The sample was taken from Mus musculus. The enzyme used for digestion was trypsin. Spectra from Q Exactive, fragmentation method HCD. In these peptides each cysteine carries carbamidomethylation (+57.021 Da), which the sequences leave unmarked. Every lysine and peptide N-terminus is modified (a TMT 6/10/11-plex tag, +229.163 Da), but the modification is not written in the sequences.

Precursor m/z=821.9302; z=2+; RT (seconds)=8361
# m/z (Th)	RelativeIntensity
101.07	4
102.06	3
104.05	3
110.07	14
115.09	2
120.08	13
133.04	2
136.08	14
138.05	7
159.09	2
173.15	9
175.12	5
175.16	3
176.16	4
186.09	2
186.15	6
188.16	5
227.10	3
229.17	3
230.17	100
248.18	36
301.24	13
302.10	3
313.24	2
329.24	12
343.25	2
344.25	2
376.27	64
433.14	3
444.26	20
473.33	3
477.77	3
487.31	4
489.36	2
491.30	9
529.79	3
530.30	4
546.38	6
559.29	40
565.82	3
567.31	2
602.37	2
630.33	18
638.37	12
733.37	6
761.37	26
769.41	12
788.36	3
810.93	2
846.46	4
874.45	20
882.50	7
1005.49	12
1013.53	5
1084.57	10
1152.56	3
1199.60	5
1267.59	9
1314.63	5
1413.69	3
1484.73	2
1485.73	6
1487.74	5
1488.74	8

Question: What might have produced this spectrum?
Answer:
- VDDAMLMFDK (confident)

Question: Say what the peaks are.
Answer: imm(M) = 104.05, imm(F) = 120.08, whole tag = 230.17, a1 = 301.24, int. DDA = 302.10, b1 = 329.24, y1 = 376.27, int. DDAM = 433.14, b2 = 444.26, y2 = 491.30, b3 = 559.29, b4 = 630.33, y3 = 638.37, a5 = 733.37, b5 = 761.37, y4 = 769.41, a6 = 846.46, b6 = 874.45, y5 = 882.50, b7 = 1005.49, y6 = 1013.53, y7 = 1084.57, b8 = 1152.56, y8 = 1199.60, b9 = 1267.59, y9 = 1314.63

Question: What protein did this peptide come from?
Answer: RNA-binding protein Musashi homolog 1 (Msi1, Q61474), residues 135 to 144.

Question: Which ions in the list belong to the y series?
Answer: y1, y2, y3, y4, y5, y6, y7, y8 and y9.

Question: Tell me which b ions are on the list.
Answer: b1, b2, b3, b4, b5, b6, b7, b8 and b9.

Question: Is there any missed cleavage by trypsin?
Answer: No.